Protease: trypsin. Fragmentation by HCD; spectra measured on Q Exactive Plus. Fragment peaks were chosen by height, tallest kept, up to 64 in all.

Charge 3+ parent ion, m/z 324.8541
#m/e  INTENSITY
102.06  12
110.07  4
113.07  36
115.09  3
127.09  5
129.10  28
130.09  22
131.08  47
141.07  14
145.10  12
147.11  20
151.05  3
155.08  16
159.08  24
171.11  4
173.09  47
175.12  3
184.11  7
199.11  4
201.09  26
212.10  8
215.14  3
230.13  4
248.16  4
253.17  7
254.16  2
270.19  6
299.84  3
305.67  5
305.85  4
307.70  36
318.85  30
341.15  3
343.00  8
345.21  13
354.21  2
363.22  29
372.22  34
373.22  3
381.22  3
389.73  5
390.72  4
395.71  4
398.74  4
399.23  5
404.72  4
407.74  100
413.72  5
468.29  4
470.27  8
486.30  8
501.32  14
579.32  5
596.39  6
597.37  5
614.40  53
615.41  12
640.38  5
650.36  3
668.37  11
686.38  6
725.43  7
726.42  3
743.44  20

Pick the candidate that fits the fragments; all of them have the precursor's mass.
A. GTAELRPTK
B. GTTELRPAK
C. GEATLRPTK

The answer is A. Matched ions (b and y): 11 for A, 4 for B and 7 for C.

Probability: 0.99
Ion assignments:
- y(7)++, 407.74
- y(5)+, 614.40
- a(2)+, 131.08
- int. TA, 173.09
- y(5)++, 307.70
- y(6)++, 372.22
- prec-H2O+++, 318.85
- y(6)-H2O++, 363.22
- y(1)-H2O+, 129.10
- int. AE, 201.09
- b(2)+, 159.08
- y(1)-NH3+, 130.09
- y(6)+, 743.44
- y(1)+, 147.11
- int. TA-H2O, 155.08
- b(2)-H2O+, 141.07
- y(4)+, 501.32
- y(3)+, 345.21
- int. TA-CO, 145.10
- imm. E, 102.06
- int. AELR, 470.27
- b(3)-H2O+, 212.10
- y(6)-H2O+, 725.43
- int. LR, 270.19
- y(5)-H2O+, 596.39
- b(8)++, 413.72
- b(6)-H2O++, 305.67
- y(7)-NH3++, 399.23
- y(5)-NH3+, 597.37
- y(7)-H2O++, 398.74
- y(8)+++, 305.85
- y(2)+, 248.16
- int. LRPT, 468.29
- int. PT, 199.11
- int. PT-CO, 171.11
- b(8)-H2O++, 404.72
- b(4)-H2O+, 341.15
- y(6)-NH3+, 726.42
- int. RP, 254.16